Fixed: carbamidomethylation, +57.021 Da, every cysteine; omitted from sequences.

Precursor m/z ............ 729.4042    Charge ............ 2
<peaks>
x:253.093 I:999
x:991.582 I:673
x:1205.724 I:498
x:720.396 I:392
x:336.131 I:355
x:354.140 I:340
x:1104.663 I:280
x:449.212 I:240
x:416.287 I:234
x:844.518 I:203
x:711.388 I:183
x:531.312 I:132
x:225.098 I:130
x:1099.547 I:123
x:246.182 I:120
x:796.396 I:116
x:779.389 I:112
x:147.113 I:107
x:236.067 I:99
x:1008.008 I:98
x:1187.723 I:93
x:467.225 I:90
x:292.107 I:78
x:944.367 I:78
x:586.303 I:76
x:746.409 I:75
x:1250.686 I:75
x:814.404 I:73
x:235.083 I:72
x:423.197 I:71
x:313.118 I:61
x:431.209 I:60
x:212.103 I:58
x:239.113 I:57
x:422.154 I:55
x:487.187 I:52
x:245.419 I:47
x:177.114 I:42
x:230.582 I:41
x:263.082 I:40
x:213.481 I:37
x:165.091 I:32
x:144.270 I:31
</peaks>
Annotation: 147.113 (y1); 246.182 (y2); 416.287 (y4); 531.312 (y5); 844.518 (y8); 991.582 (y9); 1104.663 (y10); 1205.724 (y11); 253.093 (b2); 354.140 (b3); 467.225 (b4); 814.404 (b7); 1099.547 (b10); 235.083 (b2-H2O); 336.131 (b3-H2O); 449.212 (b4-H2O); 796.396 (b7-H2O); 225.098 (a2); 720.396 (precursor-H2O^2); 239.113 (int HT)
Peptide call: DHTIFSLIDGLVK
Confidence: 99%
Chemical formula: C67H108N16O20; Theoretical neutral mass: 1456.7926 Da; Cleavages seen: 10 of 12; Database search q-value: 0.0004; Observed mass: 1456.794 Da; Residues the ladder does not order: D1-H2, S6-L7

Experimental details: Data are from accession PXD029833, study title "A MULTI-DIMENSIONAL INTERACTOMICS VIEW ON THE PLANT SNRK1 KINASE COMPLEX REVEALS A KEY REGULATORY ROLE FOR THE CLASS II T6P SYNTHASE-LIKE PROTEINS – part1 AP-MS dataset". The biological material was derived from Arabidopsis thaliana. Enzyme used for proteolysis: trypsin.